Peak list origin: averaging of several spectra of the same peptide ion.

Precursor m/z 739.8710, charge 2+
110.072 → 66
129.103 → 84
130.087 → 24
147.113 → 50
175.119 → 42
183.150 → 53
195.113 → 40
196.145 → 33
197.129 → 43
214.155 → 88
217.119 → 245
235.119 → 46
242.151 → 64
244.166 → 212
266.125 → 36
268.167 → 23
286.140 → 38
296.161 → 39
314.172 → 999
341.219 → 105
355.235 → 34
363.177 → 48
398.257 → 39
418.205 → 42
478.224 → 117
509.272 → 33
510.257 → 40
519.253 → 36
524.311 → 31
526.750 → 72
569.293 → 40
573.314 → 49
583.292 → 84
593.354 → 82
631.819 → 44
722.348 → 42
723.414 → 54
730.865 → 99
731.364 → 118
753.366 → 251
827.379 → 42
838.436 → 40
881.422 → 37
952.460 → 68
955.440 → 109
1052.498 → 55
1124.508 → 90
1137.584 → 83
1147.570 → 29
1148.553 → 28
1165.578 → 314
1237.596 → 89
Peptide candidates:
1. QLLGDAQPHTGGER: very strong, 99%
Elemental formula: C61H99N21O22 | Matched intensity: 27% | Bond coverage: 8 of 13 | Species: Escherichia coli | Residues whose order the peaks leave open: Q1-L2, G4-D5, P8-H9, G11-E13
Fragment matches:
- 753.366: y7
- 731.364: prec-NH3^2
- 730.865: prec-H2O^2
- 1124.508: y11
- 1237.596: y12
- 214.155: a2
- 952.460: y9
- 110.072: Imm-H
- 242.151: b2
- 363.177: internal QPH
- 175.119: y1
- 418.205: y4
- 510.257: b5-NH3
- 286.140: internal LGD
- 881.422: y8
- 519.253: y5
- 355.235: b3
- 509.272: b5-H2O

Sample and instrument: organism=Escherichia coli. Ions fragmented via HCD.